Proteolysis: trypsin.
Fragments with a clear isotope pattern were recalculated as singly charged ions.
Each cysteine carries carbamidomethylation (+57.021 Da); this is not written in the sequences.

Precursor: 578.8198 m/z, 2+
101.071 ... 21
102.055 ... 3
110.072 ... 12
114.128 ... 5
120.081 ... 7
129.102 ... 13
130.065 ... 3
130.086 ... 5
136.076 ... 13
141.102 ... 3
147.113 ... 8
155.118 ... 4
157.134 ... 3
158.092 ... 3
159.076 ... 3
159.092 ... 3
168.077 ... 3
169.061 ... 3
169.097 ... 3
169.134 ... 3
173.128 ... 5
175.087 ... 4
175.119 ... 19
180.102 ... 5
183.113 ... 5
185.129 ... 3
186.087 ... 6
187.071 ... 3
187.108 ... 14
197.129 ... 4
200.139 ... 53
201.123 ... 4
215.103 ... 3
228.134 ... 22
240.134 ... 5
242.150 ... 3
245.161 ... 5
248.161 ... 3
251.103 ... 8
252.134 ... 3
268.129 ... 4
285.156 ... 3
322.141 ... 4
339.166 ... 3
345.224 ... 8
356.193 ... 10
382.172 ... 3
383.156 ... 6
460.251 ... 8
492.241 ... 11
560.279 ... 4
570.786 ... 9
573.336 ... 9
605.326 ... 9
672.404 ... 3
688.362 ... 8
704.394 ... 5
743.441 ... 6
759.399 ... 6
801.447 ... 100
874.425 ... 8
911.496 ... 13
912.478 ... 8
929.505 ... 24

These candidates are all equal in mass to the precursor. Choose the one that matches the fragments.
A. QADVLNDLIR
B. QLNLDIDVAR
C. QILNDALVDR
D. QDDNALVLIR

B. Matches among the b and y ions: 2 for A, 8 for B, 4 for C and 1 for D.

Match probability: 0.99
Marked peaks: 101.071 [a_1], 158.092 [y_1-NH3], 175.119 [y_1], 242.150 [b_2], 339.166 [b_3-NH3], 345.224 [y_3], 356.193 [b_3], 460.251 [y_4], 573.336 [y_5], 688.362 [y_6], 801.447 [y_7]